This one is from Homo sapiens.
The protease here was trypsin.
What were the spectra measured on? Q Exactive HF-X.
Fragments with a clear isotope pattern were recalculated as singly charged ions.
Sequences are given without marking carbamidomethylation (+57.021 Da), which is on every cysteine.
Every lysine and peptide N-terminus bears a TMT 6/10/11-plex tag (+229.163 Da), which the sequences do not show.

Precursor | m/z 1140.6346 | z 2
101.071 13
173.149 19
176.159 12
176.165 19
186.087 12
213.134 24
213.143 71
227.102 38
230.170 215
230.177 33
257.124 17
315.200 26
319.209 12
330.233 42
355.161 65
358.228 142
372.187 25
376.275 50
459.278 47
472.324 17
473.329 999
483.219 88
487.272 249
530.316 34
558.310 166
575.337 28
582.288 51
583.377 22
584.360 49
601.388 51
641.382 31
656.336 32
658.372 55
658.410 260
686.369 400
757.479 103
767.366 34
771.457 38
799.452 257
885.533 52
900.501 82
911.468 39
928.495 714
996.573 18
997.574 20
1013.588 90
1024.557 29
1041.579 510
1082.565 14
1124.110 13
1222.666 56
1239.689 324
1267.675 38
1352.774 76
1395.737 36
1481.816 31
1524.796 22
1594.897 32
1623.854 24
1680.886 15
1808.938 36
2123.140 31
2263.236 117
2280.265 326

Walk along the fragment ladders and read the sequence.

The precursor ion at m/z 1140.6346 carries charge 2+, so its neutral mass is 2279.255 Da.

The y series is read from the C-terminus and starts from water plus a proton (19.018):
y1 376.275: +357.257 = K(+229.16)
y2 473.329: +97.054 = P
y3 601.388: +128.059 = Q
y4 658.410: +57.022 = G
y5 757.479: +99.069 = V
y6 885.533: +128.054 = Q
y7 1013.588: +128.055 = Q
y9 1239.689: +226.101 = a gap that may be E + P (this step gives no order)
y10 1352.774: +113.085 = L/I
y11 1481.816: +129.042 = E
y12 1594.897: +113.081 = L/I
Last y -> MH+ (whole peptide): 685.36 = an unread stretch

Start at 1.007 (a proton) and follow the b series from the N-terminus:
b1 358.228: +357.221 = Q with the terminal +229.16
b2 487.272: +129.044 = E
b3 558.310: +71.038 = A
b4 686.369: +128.059 = Q
b5 799.452: +113.083 = L/I
b6 928.495: +129.043 = E
b7 1041.579: +113.084 = L/I
b9 1267.675: +226.096 = a gap that may be E + P (this step gives no order)
b10 1395.737: +128.062 = Q

These steps get as far as QEAQLEL(226.096 Da)QQVGQPK, leaving the gaps open. I and L are not distinguished.

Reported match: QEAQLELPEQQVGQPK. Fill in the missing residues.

PE weighs 226.095, for the gap of 226.096.
The whole peptide comes to 2279.253 Da, against 2279.255 measured.

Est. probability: 0.99
Interpreted peaks: y1 at 376.28; y2 at 473.33; y3 at 601.39; y4 at 658.41; y5 at 757.48; y6 at 885.53; y7 at 1013.59; y9 at 1239.69; y10 at 1352.77; y11 at 1481.82; y12 at 1594.90; b1 at 358.23; b2 at 487.27; b3 at 558.31; b4 at 686.37; b5 at 799.45; b6 at 928.50; b7 at 1041.58; b9 at 1267.68; b10 at 1395.74; y3-H2O at 583.38; y3-NH3 at 584.36; y4-NH3 at 641.38; y7-NH3 at 996.57; y9-NH3 at 1222.67; b6-NH3 at 911.47; b7-NH3 at 1024.56; a1 at 330.23; a2 at 459.28; a3 at 530.32; a4 at 658.37; a5 at 771.46; a6 at 900.50; p at 2280.27; internal GQ at 186.09; internal PE at 227.10; internal QQ at 257.12; internal PEQ at 355.16; internal PEQQ at 483.22; internal PEQQV at 582.29; Q immonium at 101.07; tag ion at 230.17; y7-NH3 iso1 at 997.57